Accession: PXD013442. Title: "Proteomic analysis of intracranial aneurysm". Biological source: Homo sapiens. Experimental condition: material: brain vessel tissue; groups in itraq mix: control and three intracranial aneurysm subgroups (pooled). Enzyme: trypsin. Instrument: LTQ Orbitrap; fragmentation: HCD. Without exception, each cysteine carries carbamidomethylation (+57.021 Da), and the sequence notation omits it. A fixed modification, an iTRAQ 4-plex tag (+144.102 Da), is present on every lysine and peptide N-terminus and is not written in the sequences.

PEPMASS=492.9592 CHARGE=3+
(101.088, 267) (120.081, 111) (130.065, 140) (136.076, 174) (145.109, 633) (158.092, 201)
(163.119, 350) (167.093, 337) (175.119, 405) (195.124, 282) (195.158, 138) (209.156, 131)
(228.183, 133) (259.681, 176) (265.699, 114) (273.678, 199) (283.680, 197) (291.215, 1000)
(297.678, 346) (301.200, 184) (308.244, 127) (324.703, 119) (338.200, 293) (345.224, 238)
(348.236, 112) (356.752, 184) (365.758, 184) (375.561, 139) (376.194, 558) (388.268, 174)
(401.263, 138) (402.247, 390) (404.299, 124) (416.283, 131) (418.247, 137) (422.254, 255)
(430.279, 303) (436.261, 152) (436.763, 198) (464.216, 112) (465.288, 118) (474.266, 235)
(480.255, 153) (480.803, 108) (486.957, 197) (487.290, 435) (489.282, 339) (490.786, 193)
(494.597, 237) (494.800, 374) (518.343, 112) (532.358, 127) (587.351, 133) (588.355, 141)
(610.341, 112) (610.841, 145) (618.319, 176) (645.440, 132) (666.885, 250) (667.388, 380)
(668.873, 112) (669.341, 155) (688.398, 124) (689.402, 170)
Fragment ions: [(145.109, "tag ion"), (158.092, "y1-NH3"), (175.119, "y1"), (265.699, "b2(2+)"), (356.752, "b4-H2O(2+)"), (365.758, "b4(2+)"), (376.194, "y4"), (430.279, "b5(2+)"), (486.957, "parent-H2O(3+)"), (489.282, "y5"), (494.800, "b6(2+)"), (610.341, "y10(2+)"), (610.841, "y10(2+) M+1"), (618.319, "y6")]
Plausible peptides: {"LKLSEELSGGR": "near certain, 99%"}
Intensity explained: 28%
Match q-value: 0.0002
From protein: Actin-related protein 3 (ACTR3, P61158)
Position in protein: 347-357
Order not fixed by the main ion series: L3-S4, S8-G10